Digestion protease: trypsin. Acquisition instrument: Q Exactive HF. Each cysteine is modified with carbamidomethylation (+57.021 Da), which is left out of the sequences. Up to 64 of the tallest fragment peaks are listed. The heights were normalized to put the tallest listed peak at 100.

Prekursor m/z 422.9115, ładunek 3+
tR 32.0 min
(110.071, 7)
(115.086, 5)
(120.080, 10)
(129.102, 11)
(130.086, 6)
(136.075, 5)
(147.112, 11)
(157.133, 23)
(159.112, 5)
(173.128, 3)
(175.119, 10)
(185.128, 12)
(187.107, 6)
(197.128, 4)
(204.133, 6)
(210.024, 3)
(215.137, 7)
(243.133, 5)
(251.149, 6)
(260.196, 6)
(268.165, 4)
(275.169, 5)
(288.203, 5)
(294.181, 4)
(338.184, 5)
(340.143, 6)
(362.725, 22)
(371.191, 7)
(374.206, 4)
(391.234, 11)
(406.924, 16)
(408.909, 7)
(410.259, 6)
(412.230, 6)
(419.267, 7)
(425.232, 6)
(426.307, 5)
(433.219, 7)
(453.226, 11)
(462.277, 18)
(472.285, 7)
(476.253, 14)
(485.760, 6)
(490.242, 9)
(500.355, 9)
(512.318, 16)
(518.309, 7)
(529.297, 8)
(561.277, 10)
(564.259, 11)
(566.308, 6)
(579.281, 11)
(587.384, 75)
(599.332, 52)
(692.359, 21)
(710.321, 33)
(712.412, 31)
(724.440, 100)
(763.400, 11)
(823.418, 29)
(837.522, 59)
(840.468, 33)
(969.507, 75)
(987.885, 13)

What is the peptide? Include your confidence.
LALEQLHAMIK
Estimated confidence: near certain, 99%

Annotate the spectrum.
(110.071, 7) imm. H
(115.086, 5) none
(120.080, 10) none
(129.102, 11) y1-H2O
(130.086, 6) y1-NH3
(136.075, 5) none
(147.112, 11) y1
(157.133, 23) a2
(159.112, 5) none
(173.128, 3) none
(175.119, 10) none
(185.128, 12) b2
(187.107, 6) none
(197.128, 4) none
(204.133, 6) none
(210.024, 3) none
(215.137, 7) none
(243.133, 5) none
(251.149, 6) none
(260.196, 6) y2
(268.165, 4) none
(275.169, 5) none
(288.203, 5) none
(294.181, 4) none
(338.184, 5) none
(340.143, 6) int HAM
(362.725, 22) none
(371.191, 7) int LEQ
(374.206, 4) y3-NH3
(391.234, 11) y3
(406.924, 16) none
(408.909, 7) none
(410.259, 6) none
(412.230, 6) y7-NH3++
(419.267, 7) none
(425.232, 6) none
(426.307, 5) none
(433.219, 7) none
(453.226, 11) int LHAM
(462.277, 18) y4
(472.285, 7) none
(476.253, 14) y8-H2O++
(485.760, 6) none
(490.242, 9) none
(500.355, 9) none
(512.318, 16) none
(518.309, 7) none
(529.297, 8) none
(561.277, 10) none
(564.259, 11) none
(566.308, 6) none
(579.281, 11) none
(587.384, 75) none
(599.332, 52) y5
(692.359, 21) none
(710.321, 33) none
(712.412, 31) y6
(724.440, 100) none
(763.400, 11) none
(823.418, 29) none
(837.522, 59) none
(840.468, 33) y7
(969.507, 75) y8
(987.885, 13) none
Probably mixed in: AAVSVLHSLVLR (3+), giving 175.119 [y1] | 288.203 [y2] | 500.355 [y4] | 587.384 [y5] | 724.440 [y6] | 837.522 [y7]